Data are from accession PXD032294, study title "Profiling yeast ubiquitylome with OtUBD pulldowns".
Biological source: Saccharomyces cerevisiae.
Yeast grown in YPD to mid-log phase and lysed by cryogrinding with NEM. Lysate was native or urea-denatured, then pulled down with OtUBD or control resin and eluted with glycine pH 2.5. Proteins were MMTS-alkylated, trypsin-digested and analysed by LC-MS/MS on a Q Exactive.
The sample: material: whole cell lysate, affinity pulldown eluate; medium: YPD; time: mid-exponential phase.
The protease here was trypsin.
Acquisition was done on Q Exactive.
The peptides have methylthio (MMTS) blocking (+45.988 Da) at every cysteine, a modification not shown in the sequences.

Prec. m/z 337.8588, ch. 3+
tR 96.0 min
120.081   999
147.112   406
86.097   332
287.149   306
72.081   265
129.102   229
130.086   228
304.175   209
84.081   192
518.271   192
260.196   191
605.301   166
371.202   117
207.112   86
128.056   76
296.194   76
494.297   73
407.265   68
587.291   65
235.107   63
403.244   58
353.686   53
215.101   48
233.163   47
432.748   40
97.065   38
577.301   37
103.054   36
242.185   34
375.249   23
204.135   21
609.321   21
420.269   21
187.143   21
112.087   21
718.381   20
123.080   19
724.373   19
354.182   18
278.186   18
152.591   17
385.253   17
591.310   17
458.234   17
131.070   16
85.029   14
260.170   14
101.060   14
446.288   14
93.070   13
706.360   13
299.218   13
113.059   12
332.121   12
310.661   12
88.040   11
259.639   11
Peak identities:
y1 +K: 147.112
y2 +I: 260.196
y3 +F: 407.265
y3 2+: 204.135
y4 +S: 494.297
y5 +D: 609.321
y7 2+ +RV: 432.748
b2 +FR: 304.175
b2 2+: 152.591
b3 +V: 403.244
b4 +D: 518.271
b4 2+: 259.639
b5 +S: 605.301
y1-H2O: 129.102
y1-NH3: 130.086
y2-H2O: 242.185
y5-H2O: 591.310
b2-NH3: 287.149
b5-H2O: 587.291
a3: 375.249
internal SF-CO: 207.112
internal VD: 215.101
internal SF: 235.107
internal RVD: 371.202
internal RVDS: 458.234
imm(V): 72.081
imm(K-NH3): 84.081
imm(L/I): 86.097
imm(D): 88.040
imm(R-NH3): 112.087
imm(F): 120.081
Hits:
- FRVDSFIK [0.99]
Bond coverage: 7 of 7
Species: Saccharomyces cerevisiae
Order taken from the database: none